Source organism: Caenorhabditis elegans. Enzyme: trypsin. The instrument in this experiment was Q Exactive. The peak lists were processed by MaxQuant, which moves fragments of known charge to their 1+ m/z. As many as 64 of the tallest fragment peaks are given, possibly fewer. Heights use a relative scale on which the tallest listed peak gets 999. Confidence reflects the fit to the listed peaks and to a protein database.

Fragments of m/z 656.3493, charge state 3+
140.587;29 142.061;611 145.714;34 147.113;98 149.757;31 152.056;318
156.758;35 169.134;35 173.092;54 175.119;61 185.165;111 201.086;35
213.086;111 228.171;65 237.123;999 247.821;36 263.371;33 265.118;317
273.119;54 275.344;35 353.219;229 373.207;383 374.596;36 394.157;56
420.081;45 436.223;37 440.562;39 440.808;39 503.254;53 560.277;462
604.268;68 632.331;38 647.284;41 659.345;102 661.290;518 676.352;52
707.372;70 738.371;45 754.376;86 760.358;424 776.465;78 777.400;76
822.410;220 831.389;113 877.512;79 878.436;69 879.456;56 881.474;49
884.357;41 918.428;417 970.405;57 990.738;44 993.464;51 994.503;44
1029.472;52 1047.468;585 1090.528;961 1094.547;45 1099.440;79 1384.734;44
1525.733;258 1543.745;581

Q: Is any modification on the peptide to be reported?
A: No, there is none to report.

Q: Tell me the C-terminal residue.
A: The residue is lysine (K).

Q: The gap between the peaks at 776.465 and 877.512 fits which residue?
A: The gap is 101.047, which matches threonine (T), residue mass 101.048.

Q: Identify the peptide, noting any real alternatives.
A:
1. VKPVPPGTTPDTTTTTPEK | confident

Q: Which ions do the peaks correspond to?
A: 147.113: y1; 373.207: y3; 676.352: y6; 777.400: y7; 878.436: y8; 993.464: y9; 1090.528: y10; 1543.745: y15; 228.171: b2; 776.465: b8; 877.512: b9; 1525.733: y15-H2O

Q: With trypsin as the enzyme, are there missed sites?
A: Missed sites: 0.

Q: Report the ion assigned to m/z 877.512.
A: m/z 877.512 is assigned as b9, that is, the first 9 residues (VKPVPPGTT), charge 1+.

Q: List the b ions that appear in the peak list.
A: b2, b8 and b9.